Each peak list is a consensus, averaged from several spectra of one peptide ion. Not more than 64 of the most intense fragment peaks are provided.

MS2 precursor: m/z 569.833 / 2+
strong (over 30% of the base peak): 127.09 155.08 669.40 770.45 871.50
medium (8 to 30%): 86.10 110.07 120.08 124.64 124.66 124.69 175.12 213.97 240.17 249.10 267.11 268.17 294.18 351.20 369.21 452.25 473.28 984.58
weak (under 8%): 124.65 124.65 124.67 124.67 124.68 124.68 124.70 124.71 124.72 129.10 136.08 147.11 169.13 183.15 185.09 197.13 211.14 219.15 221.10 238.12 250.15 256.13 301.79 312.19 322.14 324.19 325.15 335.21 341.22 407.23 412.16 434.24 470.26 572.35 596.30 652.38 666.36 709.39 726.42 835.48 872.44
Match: GPLTTPVGGGI(+14.02)R (99%)
Mods: methylation on I11
Theoretical neutral mass: 1137.6506 Da
Explained intensity: 67%
Protein's organism: Escherichia coli
Order not shown by the fragments: G1-P2, G8-I11
Fragment ions: immonium L/I 86.10 | a(2) 127.09 | b(2) 155.08 | internal PV-CO 169.13 | y(1) 175.12 | internal PL-CO 183.15 | internal PV 197.13 | internal PL 211.14 | a(3) 240.17 | b(3)-H2O 250.15 | b(3) 268.17 | internal PLT-H2O 294.18 | internal PLT 312.19 | y(7)(2+) 335.21 | a(4) 341.22 | b(4)-H2O 351.20 | b(4) 369.21 | b(5)-H2O 452.25 | b(5) 470.26 | y(5) 473.28 | y(6) 572.35 | y(7)-NH3 652.38 | y(7) 669.40 | y(8) 770.45 | y(9) 871.50 | y(10) 984.58

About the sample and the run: The sample was sourced from Escherichia coli. Fragmentation was done with HCD.